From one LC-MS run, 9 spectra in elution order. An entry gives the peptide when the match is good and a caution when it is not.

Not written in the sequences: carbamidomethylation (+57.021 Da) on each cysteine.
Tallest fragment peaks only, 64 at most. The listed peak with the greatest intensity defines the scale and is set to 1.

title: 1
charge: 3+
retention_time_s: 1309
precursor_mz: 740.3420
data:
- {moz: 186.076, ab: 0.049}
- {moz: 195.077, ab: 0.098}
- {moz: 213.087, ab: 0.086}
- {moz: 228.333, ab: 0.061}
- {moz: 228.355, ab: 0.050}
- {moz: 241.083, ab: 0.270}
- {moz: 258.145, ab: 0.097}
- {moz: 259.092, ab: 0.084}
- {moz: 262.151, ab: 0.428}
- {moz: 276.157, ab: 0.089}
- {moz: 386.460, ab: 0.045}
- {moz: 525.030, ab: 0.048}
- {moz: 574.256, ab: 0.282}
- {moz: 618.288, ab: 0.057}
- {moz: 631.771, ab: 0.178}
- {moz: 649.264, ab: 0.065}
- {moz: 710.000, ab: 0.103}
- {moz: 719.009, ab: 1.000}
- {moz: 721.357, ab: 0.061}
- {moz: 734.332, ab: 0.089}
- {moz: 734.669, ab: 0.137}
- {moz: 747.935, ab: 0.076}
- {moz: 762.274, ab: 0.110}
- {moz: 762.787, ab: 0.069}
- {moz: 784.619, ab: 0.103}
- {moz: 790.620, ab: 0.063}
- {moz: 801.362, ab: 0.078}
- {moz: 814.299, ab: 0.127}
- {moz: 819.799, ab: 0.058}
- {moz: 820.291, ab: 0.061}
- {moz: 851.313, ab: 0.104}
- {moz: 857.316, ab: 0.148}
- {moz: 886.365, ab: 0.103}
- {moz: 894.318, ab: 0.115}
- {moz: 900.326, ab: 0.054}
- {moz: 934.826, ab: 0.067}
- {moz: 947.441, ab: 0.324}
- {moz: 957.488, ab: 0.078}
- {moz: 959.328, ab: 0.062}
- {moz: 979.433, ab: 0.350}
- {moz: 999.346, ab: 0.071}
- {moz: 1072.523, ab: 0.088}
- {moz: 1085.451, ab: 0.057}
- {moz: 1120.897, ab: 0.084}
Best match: M(+15.99)ELERPGKDGGSRGDSPGDSR
Confidence in the match: uncertain
Labelled peaks: b2-CH4SO (213.087); y2 (262.151); y12²⁺ (574.256); y6 (618.288); y13²⁺ (631.771); p-CH4SO³⁺ (719.009); p-H2O³⁺ (734.332); p-NH3³⁺ (734.669); b15²⁺ (801.362); b8 (957.488); b19²⁺ (979.433); b9 (1072.523)

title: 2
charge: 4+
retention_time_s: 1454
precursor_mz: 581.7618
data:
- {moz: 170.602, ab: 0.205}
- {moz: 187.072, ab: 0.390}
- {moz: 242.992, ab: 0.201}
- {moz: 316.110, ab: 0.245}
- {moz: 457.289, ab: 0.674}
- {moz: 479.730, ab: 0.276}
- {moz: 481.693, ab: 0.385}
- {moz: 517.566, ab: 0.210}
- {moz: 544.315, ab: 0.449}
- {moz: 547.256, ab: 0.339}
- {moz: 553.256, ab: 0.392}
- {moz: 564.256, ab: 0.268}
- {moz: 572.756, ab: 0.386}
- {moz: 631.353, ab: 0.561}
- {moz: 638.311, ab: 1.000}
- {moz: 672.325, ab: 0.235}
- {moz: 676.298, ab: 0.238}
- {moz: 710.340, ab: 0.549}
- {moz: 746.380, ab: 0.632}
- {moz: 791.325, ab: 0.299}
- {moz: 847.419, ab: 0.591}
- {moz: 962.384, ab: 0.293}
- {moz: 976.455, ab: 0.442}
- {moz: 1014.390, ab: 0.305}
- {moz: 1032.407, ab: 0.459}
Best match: KAM(+15.99)AEEDNGSIGEETDSSPGRK
Confidence in the match: secure
Modified residues: oxidation on M3 | Formula: C91H150N28O41S | Calculated mass: 2323.0234 Da | Precursor mass error: -2.3 ppm | Intensity explained: 83% | Cleavages seen: 13 of 21 | Taxon: Mus musculus | Stretches of unproven order: K1-E5, I11-G12, P19-K22
Labelled peaks: int(GE) (187.072); y4 (457.289); y9-H2O²⁺ (479.730); b9²⁺ (481.693); y5 (544.315); b5 (547.256); y10²⁺ (553.256); b11-H2O²⁺ (572.756); y6 (631.353); y12²⁺ (638.311); b6 (676.298); y14²⁺ (710.340); y7 (746.380); b7 (791.325); y8 (847.419); b9 (962.384); y9 (976.455); b10-NH3 (1032.407)

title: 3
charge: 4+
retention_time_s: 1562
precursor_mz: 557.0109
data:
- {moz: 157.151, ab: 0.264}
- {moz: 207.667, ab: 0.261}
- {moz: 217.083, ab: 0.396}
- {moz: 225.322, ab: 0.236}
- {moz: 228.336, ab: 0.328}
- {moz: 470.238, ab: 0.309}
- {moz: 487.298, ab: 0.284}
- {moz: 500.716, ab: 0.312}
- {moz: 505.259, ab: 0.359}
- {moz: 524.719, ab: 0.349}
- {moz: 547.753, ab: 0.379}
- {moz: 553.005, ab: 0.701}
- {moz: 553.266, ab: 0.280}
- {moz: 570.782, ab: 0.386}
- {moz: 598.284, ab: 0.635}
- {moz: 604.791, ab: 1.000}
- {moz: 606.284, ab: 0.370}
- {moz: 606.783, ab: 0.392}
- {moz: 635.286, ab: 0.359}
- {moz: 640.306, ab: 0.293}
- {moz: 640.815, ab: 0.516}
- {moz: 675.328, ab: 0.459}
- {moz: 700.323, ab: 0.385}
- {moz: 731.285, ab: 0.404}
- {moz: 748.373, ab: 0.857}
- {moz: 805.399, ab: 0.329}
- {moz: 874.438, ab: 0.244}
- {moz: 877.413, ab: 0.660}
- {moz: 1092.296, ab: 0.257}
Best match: KDEENDSKAPPHELTEEEK
Confidence in the match: probable
Modified residues: none | Formula: C92H145N25O39 | Calculated mass: 2224.0131 Da | Precursor mass error: +0.6 ppm | Intensity explained: 45% | Cleavages seen: 8 of 18 | Taxon: Mus musculus | Stretches of unproven order: K1-N5, S7-K8, T15-K19
Labelled peaks: b9-NH3²⁺ (500.716); y9-NH3²⁺ (547.753); y10²⁺ (604.791); b11²⁺ (606.284); b11²⁺ 13C (606.783); y5 (635.286); y11²⁺ (640.306); b6 (731.285); y6 (748.373); y14²⁺ (805.399); y7 (877.413)

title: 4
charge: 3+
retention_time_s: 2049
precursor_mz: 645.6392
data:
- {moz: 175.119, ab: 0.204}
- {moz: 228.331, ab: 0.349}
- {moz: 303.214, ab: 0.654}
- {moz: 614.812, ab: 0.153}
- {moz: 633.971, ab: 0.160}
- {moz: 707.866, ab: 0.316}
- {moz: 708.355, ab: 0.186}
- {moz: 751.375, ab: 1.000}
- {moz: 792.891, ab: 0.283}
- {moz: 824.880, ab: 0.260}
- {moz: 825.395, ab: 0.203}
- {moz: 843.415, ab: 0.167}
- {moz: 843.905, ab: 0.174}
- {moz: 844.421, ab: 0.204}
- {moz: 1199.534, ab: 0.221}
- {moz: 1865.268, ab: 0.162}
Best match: ANTM(+15.99)SSVYAESFRGDKR
Confidence in the match: probable
Modified residues: oxidation on M4 | Formula: C80H127N25O29S | Calculated mass: 1933.8952 Da | Precursor mass error: +0.3 ppm | Intensity explained: 61% | Cleavages seen: 6 of 16 | Taxon: Mus musculus | Stretches of unproven order: A1-T3, S6-V7, Y8-D15
Labelled peaks: y1 (175.119); y2 (303.214); y10²⁺ (614.812); y12²⁺ (707.866); y13²⁺ (751.375); y14-CH4SO²⁺ (792.891); y14²⁺ (824.880)

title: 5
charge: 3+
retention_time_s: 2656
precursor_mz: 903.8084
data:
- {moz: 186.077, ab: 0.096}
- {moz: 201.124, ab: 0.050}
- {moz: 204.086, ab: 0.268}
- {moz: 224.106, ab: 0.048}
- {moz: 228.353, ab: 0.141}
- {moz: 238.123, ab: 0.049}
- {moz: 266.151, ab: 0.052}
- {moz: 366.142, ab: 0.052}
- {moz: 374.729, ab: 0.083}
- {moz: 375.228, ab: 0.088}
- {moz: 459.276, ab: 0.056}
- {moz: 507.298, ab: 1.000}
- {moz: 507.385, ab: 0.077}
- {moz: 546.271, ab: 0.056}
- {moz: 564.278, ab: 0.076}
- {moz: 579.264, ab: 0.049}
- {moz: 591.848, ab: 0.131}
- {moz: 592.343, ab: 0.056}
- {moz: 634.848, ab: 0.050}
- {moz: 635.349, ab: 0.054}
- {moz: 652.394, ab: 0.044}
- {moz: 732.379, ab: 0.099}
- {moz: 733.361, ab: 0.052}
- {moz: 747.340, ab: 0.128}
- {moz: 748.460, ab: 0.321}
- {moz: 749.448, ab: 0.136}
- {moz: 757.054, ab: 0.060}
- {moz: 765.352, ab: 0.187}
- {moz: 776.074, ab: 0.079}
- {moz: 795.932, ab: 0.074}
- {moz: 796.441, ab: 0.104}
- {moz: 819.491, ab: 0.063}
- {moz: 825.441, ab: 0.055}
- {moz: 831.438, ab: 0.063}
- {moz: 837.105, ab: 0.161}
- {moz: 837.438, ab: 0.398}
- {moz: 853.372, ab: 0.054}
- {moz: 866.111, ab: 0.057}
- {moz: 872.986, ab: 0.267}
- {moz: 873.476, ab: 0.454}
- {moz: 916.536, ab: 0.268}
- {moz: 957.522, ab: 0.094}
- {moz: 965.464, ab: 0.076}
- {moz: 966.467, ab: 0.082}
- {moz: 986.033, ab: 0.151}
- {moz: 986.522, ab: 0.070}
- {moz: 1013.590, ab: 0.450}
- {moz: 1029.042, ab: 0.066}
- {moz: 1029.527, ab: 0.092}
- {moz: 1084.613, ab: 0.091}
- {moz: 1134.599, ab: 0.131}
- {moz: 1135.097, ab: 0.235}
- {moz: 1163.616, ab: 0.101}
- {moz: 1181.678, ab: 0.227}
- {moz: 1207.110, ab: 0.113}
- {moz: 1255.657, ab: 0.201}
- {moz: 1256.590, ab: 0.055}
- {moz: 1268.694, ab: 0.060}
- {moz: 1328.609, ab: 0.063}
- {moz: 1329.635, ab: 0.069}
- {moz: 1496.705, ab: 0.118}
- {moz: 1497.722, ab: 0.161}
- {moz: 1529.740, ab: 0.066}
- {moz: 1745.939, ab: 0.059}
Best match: ISPSGPGGSGPAPGPGPASPAPPAPPPRGPK
Confidence in the match: probable
Modified residues: none | Formula: C121H189N35O36 | Calculated mass: 2708.4034 Da | Precursor mass error: -0.0 ppm | Intensity explained: 52% | Cleavages seen: 13 of 30 | Taxon: Mus musculus | Stretches of unproven order: P3-G5, P6-G8, S9-A12, P13-G14, P15-A18, P25-K31
Labelled peaks: b2 (201.124); int(PAP) (266.151); y7²⁺ (374.729); y10²⁺ (507.298); y13²⁺ (634.848); y13²⁺ 13C (635.349); y7 (748.460); y17²⁺ (795.932); y17²⁺ 13C (796.441); y8 (819.491); y29³⁺ (837.105); y29³⁺ 13C (837.438); y30³⁺ (866.111); y19²⁺ (872.986); y9 (916.536); b12 (965.464); b12 13C (966.467); y10 (1013.590); y23²⁺ (1029.042); y11 (1084.613); y26²⁺ (1134.599); y26²⁺ 13C (1135.097); y12 (1181.678); y13 (1268.694)

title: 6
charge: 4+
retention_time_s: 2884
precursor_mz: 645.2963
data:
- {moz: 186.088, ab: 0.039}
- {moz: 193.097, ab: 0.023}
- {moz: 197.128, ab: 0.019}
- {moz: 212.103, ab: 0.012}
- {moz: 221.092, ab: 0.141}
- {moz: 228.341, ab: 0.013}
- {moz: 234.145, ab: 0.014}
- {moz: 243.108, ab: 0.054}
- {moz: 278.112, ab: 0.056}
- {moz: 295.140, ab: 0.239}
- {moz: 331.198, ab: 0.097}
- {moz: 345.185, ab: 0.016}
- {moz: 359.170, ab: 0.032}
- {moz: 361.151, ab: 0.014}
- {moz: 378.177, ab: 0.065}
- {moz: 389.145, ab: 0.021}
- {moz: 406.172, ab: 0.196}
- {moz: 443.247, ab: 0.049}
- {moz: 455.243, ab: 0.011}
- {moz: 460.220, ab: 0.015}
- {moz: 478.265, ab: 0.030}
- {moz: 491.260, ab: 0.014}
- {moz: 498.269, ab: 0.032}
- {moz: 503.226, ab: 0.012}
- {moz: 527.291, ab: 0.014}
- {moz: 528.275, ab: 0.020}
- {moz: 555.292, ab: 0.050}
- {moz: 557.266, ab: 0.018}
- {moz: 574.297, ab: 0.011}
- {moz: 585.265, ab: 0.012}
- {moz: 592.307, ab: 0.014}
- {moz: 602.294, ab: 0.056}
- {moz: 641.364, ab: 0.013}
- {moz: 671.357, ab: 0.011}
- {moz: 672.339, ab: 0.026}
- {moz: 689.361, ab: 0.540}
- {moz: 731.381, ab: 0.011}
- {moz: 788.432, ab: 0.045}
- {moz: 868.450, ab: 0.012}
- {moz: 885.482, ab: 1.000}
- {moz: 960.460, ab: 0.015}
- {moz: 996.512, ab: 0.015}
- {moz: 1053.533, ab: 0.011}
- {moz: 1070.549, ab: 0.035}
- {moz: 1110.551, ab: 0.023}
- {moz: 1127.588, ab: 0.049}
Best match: KNGINLSGNTEENMNCAYLHNGK
Confidence in the match: uncertain
Labelled peaks: y4 (455.243); b10-H2O²⁺ (491.260); b5 (527.291); y6 (731.381); b11-H2O (1110.551)
Likely also present: YGGQPVPNFPSK, 2+, precursor 645.83. Ions: b2 (221.092); y2 (234.145); b3 (278.112); y3 (331.198); b4 (406.172); y4 (478.265); b5 (503.226); y5 (592.307); b6 (602.294); y6 (689.361); y7 (788.432); y8 (885.482); b9 (960.460); y11 (1127.588)

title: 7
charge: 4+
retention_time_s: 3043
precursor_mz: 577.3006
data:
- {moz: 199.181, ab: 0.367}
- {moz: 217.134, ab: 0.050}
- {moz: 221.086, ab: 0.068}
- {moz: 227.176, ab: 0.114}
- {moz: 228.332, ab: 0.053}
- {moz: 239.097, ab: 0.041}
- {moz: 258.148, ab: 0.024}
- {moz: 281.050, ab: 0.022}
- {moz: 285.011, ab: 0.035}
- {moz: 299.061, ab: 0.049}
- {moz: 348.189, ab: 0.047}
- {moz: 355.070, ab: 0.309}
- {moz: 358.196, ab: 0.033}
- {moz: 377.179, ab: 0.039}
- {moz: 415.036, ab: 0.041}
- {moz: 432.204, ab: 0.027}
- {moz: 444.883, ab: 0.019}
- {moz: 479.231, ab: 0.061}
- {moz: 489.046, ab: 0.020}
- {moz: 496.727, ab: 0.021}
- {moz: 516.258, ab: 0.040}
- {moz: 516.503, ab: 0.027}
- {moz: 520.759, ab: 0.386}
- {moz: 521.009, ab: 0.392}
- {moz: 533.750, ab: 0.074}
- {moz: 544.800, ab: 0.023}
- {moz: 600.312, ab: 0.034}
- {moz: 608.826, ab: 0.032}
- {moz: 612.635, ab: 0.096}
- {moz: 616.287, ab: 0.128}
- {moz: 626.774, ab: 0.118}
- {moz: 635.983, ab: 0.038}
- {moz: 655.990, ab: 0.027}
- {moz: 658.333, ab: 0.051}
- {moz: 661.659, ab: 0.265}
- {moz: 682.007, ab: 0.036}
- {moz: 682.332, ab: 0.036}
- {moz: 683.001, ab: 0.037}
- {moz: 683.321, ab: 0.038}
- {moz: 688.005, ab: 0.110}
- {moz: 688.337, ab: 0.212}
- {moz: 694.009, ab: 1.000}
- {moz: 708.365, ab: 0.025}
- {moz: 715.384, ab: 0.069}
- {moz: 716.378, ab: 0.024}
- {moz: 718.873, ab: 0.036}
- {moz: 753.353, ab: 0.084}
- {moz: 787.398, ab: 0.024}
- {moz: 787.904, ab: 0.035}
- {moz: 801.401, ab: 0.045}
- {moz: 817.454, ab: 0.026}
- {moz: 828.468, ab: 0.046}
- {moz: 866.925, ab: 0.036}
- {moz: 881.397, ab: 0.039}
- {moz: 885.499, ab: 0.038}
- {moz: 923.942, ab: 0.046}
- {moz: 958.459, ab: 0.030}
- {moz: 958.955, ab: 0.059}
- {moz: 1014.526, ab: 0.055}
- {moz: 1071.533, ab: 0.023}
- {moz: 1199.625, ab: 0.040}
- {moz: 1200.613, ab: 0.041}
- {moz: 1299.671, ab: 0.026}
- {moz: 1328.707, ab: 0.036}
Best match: IIPFNRLSIGEGQQHHMGGSK
Confidence in the match: secure
Modified residues: none | Formula: C100H160N32O29S | Calculated mass: 2305.1750 Da | Precursor mass error: -0.7 ppm | Intensity explained: 60% | Cleavages seen: 11 of 20 | Taxon: Mus musculus | Stretches of unproven order: N5-S8, G10-E11, G12-Q13, G18-K21
Labelled peaks: a2 (199.181); b2 (227.176); y4 (348.189); y7²⁺ (377.179); y8-H2O²⁺ (432.204); y5 (479.231); y9-NH3²⁺ (496.727); y19⁴⁺ (520.759); y19⁴⁺ 13C (521.009); y10²⁺ (533.750); y17³⁺ (612.635); y6 (616.287); y12²⁺ (626.774); y18³⁺ (661.659); y13²⁺ (683.321); y19³⁺ (694.009); y7 (753.353); y8 (881.397); b20-H2O²⁺ (1071.533)

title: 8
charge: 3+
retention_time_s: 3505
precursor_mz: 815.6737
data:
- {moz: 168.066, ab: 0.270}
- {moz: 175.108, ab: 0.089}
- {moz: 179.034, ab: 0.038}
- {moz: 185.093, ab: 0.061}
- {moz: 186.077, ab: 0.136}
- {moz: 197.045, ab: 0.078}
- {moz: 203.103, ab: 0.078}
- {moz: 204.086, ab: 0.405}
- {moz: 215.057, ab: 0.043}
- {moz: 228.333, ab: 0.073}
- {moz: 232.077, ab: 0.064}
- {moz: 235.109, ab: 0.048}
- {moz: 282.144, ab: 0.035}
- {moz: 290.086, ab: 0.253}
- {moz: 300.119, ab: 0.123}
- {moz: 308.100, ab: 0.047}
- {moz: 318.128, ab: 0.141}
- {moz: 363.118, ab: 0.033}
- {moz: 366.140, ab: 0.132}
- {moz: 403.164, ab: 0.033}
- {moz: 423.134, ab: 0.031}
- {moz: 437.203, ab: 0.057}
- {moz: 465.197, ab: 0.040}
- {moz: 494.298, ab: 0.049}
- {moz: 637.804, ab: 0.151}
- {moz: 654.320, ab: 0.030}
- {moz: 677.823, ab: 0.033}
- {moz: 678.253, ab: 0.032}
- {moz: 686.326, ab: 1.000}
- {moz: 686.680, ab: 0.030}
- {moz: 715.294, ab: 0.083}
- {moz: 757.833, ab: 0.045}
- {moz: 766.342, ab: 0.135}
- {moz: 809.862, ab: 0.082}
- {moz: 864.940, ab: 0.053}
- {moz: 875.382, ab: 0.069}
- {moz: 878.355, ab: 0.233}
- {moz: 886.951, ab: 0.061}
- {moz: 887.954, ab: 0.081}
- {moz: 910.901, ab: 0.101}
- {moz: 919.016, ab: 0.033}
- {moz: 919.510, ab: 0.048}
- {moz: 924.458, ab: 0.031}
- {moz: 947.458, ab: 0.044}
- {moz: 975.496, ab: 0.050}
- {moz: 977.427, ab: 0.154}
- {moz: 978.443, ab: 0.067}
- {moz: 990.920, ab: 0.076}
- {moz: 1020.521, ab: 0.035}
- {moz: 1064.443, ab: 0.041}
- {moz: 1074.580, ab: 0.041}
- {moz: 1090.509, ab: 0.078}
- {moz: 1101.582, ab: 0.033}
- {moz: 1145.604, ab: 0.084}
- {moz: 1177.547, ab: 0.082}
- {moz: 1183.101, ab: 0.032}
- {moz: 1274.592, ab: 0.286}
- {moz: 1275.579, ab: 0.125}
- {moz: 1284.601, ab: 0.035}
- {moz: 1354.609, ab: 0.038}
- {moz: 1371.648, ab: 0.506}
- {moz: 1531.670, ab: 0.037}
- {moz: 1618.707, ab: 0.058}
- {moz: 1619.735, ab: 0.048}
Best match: TTDFCAMSCPPSLVYNHCER
Confidence in the match: secure
Modified residues: only the fixed ones | Formula: C101H153N29O34S4 | Calculated mass: 2444.0018 Da | Precursor mass error: -1.0 ppm | Intensity explained: 62% | Cleavages seen: 14 of 19 | Taxon: Mus musculus | Stretches of unproven order: N16-R20
Labelled peaks: a2 (175.108); b2-H2O (185.093); b2 (203.103); int(CA) (232.077); int(PPS) (282.144); b3-H2O (300.119); b3 (318.128); int(CAM) (363.118); int(DFC) (423.134); a4 (437.203); b4 (465.197); int(PPSLV) (494.298); y10²⁺ (637.804); y11-NH3²⁺ (677.823); b6-H2O (678.253); y11²⁺ (686.326); y5 (715.294); y12-NH3²⁺ (757.833); y12²⁺ (766.342); y13²⁺ (809.862); y14²⁺ (875.382); y6 (878.355); y15²⁺ (910.901); y7 (977.427); y16²⁺ (990.920); y17²⁺ (1064.443); y8 (1090.509); y9 (1177.547); y10 (1274.592); y11-NH3 (1354.609); y11 (1371.648); y12 (1531.670); y13 (1618.707)

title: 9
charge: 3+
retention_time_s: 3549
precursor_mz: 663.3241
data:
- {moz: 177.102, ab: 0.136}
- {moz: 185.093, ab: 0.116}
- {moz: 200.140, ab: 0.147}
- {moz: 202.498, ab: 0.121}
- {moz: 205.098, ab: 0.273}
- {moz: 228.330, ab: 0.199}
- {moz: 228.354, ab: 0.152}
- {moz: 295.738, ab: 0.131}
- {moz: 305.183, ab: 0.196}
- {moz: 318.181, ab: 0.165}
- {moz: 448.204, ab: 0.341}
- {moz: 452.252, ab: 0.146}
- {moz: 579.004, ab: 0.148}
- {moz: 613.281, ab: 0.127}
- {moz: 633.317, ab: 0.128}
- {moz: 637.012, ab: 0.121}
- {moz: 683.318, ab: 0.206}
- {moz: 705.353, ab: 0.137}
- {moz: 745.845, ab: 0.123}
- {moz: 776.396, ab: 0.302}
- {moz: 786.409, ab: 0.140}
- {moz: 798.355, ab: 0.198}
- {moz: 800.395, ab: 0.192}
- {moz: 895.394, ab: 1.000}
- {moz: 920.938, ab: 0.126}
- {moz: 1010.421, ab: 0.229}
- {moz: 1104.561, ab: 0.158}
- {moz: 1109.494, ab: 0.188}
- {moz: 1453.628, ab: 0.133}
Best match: FGIAAKYQVDPDACFSAK
Confidence in the match: secure
Modified residues: only the fixed ones | Formula: C90H134N22O27S | Calculated mass: 1986.9509 Da | Precursor mass error: -0.2 ppm | Intensity explained: 58% | Cleavages seen: 10 of 17 | Taxon: Mus musculus | Stretches of unproven order: A4-Q8, A13-C14, S16-K18
Labelled peaks: a2 (177.102); y2-H2O (200.140); b2 (205.098); y3 (305.183); b3 (318.181); y8²⁺ (448.204); y4 (452.252); y6 (683.318); y7 (798.355); y8 (895.394); y17²⁺ (920.938); y9 (1010.421); y10 (1109.494)

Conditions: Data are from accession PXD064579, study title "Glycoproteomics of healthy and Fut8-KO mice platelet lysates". Species of origin: Mus musculus. Platelet lysate proteins reduced, alkylated, trypsin digested, desalted on R3-C18 SPE, glycopeptides enriched by ZIC-HILIC-C8 SPE; nanoLC C18 75 min gradient, Orbitrap Exploris 480 positive mode DDA top10 HCD. Sample conditions: material: platelet lysate; extract: HILIC glycopeptide enrichment of tryptic peptides. The proteins underwent trypsin digestion. Instrument and fragmentation method: Orbitrap Exploris 480, HCD.